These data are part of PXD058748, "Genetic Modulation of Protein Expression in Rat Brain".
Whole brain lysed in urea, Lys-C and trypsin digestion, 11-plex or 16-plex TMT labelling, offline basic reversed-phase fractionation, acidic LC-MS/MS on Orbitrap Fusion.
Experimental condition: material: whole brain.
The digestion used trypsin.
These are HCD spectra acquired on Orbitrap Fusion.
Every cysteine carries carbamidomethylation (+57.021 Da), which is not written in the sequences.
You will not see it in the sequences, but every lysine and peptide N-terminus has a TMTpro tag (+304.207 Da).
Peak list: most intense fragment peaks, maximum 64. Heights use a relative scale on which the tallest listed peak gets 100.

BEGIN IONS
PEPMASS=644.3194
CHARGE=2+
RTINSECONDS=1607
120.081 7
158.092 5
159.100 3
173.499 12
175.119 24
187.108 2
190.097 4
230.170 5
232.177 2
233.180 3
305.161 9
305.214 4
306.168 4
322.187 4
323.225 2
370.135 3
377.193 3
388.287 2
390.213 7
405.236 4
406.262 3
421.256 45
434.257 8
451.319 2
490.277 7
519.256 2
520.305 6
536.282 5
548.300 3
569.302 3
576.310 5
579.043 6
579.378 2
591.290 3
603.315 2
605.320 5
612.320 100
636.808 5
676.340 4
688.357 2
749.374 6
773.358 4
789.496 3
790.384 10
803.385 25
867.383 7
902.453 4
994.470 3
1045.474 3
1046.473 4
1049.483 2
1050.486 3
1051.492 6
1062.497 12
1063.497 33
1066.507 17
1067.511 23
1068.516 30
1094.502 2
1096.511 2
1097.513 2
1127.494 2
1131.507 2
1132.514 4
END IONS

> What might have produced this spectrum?
ENGM[+15.9949]DVFR (confidence 99%)

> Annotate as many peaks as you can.
175.119: y1 | 322.187: y2 | 421.256: y3 | 536.282: y4 | 434.257: b1 | 548.300: b2 | 605.320: b3 | 867.383: b5 | 158.092: y1-NH3 | 305.161: y2-NH3 | 519.256: y4-NH3 | 676.340: y6-CH4SO | 790.384: y7-CH4SO | 688.357: b4-CH4SO | 803.385: b5-CH4SO | 902.453: b6-CH4SO | 406.262: a1 | 520.305: a2 | 612.320: precursor-CH4SO²⁺ | 120.081: imm(F) | 305.214: whole tag